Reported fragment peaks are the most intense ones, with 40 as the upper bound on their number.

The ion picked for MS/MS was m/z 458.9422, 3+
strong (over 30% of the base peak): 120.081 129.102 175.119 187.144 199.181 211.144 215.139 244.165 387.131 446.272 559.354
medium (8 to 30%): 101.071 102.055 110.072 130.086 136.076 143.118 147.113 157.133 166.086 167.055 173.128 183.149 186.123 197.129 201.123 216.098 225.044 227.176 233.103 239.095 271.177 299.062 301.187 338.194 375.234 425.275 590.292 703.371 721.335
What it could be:
* [Carbamidomethyl]-AEKGFLLLASLR [toss-up]
* AEK[Carbamidomethyl]GFLLLASLR [long shot]
Precursor neutral mass: 1373.805 Da
Annotated peaks for the leading candidate: a1+ at 101.071 | immonium E at 102.055 | immonium F at 120.081 | y1+ at 175.119 | y2-NH3+ at 271.177 | y3+ at 375.234 | y4+ at 446.272 | y5+ at 559.354 | b5+ at 590.292 | b6+ at 703.371

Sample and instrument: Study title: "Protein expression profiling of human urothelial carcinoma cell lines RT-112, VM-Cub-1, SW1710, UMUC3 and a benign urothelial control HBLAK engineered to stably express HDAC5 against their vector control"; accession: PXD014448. Taxon: Homo sapiens. Sample details: strain: HBLAK; material: cultured cells; genotype: empty vector control; health: benign urothelial; medium: CnT-Prime epithelial culture medium. The peptides result from digestion with trypsin. The measurements used Q Exactive as the mass spectrometer and HCD for fragmentation.